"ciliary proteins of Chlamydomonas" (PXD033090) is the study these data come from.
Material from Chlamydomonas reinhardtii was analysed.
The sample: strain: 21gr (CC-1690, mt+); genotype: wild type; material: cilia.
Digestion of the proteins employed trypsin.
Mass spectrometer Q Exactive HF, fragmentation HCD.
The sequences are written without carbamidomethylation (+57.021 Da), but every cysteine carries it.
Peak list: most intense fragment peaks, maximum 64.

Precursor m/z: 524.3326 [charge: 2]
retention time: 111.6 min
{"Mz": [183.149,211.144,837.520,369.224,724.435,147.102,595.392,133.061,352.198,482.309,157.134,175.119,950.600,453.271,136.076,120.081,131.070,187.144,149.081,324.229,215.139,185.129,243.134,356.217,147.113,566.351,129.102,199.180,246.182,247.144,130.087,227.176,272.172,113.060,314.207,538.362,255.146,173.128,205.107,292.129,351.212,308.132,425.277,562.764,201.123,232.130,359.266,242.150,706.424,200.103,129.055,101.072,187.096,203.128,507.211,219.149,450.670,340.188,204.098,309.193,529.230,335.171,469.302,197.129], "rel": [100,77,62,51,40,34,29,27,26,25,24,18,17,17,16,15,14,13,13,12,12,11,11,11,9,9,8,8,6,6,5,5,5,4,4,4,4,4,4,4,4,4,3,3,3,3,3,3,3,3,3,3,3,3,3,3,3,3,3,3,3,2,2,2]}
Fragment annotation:
y1 175.12
y2 272.17
y3 369.22
y4 482.31
y5 595.39
y6 724.44
y7 837.52
y8 950.60
b2 211.14
b3 324.23
b4 453.27
b5 566.35
y2-NH3 255.15
y3-H2O 351.21
y3-NH3 352.20
y6-H2O 706.42
a2 183.15
a4 425.28
a5 538.36
int LL-CO 199.18
int LE-CO 215.14
int LL 227.18
int LE 243.13
int LLE 356.22
int LLEL 469.30
ID: PLLELIPPR
Confidence: very strong, 99%
Mass error: +1.7 ppm | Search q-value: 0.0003 | Measured neutral mass: 1046.651 Da | Order taken from the database: none